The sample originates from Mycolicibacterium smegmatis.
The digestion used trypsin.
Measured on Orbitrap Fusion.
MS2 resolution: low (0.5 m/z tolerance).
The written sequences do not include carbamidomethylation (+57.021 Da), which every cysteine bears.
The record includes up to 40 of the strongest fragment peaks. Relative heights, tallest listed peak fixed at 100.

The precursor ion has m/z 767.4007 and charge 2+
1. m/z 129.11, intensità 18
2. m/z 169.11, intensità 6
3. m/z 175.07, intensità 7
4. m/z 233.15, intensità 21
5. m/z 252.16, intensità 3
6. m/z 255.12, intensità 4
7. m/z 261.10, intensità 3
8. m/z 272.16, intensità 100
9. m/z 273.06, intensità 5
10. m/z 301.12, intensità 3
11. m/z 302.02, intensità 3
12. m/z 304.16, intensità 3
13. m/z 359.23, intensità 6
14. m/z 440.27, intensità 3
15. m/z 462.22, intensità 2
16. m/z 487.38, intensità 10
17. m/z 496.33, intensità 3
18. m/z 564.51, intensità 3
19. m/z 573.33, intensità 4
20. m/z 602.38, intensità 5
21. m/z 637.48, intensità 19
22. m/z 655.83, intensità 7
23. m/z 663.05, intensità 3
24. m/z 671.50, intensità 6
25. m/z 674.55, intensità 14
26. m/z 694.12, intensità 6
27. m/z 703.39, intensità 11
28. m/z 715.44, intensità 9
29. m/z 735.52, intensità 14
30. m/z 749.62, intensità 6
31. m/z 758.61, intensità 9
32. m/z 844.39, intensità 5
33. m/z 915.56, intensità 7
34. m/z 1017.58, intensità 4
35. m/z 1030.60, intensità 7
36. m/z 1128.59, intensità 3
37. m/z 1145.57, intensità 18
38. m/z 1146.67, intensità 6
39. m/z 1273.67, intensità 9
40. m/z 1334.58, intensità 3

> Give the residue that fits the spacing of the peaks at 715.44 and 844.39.
A difference of 128.95 is observed; it matches glutamate (E), residue mass 129.04.

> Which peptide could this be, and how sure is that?
1. M(+15.99)IKDDAEIDALRK - 0.99

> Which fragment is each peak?
129.11: y1-H2O
233.15: a2
261.10: b2
487.38: y4
573.33: y10++
602.38: y5
637.48: y11++
694.12: y12++
715.44: y6
758.61: prec-H2O++
844.39: y7
915.56: y8
1030.60: y9
1128.59: y10-NH3
1145.57: y10
1146.67: y10 iso1
1273.67: y11